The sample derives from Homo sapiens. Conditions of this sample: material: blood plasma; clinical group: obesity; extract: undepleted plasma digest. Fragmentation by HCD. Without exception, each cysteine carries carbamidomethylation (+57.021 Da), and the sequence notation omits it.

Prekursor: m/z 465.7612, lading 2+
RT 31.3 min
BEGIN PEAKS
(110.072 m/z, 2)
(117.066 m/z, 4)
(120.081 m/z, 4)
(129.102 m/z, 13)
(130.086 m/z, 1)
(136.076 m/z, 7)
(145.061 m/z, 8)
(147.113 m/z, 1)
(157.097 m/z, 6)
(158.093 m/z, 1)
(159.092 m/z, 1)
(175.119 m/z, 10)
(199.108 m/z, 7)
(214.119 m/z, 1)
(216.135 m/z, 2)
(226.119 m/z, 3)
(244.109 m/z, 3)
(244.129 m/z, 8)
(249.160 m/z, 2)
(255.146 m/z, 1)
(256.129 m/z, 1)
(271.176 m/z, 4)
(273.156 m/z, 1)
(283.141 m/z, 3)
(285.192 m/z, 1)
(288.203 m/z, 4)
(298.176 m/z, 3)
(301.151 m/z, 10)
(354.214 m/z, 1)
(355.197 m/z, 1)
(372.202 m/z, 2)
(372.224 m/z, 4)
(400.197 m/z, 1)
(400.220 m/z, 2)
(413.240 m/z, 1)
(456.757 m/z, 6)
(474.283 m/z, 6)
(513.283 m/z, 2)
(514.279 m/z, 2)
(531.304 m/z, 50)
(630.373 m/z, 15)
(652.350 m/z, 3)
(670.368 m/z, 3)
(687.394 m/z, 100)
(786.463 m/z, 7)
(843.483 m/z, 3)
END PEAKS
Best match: SGVGVGWIR 99%
PTMs: none
Elemental formula: C42H67N13O11
Calculated mass: 929.5083 Da
Cleavages seen: 8 of 8
Protein match: Immunoglobulin heavy variable 2-5 (IGHV2-5, P01817)
Residues: 51-59
Organism: Homo sapiens
Order not fixed by the main ion series: none
Fragment ions: 117.066 [a2], 129.102 [internal-GV-CO], 145.061 [b2], 157.097 [internal-GV], 158.093 [y1-NH3], 159.092 [immonium W], 175.119 [y1], 214.119 [internal-GVG], 216.135 [a3], 226.119 [b3-H2O], 244.109 [internal-GW], 244.129 [b3], 271.176 [y2-NH3], 273.156 [a4], 283.141 [b4-H2O], 288.203 [y2], 301.151 [b4], 372.224 [a5], 400.197 [internal-GVGW], 400.220 [b5], 456.757 [p-H2O++], 474.283 [y3], 514.279 [y4-NH3], 531.304 [y4], 630.373 [y5], 670.368 [y6-NH3], 687.394 [y6], 786.463 [y7], 843.483 [y8]